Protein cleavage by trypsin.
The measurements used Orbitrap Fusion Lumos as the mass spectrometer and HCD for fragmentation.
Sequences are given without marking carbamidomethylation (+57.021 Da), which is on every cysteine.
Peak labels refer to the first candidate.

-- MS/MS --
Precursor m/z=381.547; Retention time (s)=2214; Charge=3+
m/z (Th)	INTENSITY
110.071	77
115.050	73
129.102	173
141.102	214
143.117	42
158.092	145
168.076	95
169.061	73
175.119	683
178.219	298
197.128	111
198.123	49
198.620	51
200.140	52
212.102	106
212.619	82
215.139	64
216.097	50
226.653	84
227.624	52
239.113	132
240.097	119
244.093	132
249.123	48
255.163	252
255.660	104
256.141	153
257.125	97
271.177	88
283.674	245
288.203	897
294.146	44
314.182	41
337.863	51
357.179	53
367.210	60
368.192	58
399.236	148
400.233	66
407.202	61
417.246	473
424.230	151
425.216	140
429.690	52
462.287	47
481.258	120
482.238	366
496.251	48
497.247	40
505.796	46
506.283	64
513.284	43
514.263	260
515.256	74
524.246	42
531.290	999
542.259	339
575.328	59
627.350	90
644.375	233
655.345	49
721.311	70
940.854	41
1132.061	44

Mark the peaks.
175.119,y1
288.203,y2
417.246,y3
531.290,y4
644.375,y5
257.125,b3
271.177,y2-NH3
399.236,y3-H2O
513.284,y4-H2O
514.263,y4-NH3
627.350,y5-NH3
168.076,b2-H2O
169.061,b2-NH3
239.113,b3-H2O
240.097,b3-NH3
481.258,b4-H2O
482.238,b4-NH3
158.092,a2
216.097,internal-NE-CO
244.093,internal-NE
314.182,internal-AK(+114.04)
357.179,internal-INE

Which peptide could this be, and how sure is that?
QGAK(+114.04)INEIR (confidence 99%)

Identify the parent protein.
Poly(rC)-binding protein 2 (PCBP2, Q15366), residues 306 to 314.

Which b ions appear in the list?
b3.

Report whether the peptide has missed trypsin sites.
None.

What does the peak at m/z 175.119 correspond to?
m/z 175.119 is due to y1, that is, the last residue (R), charge 1+.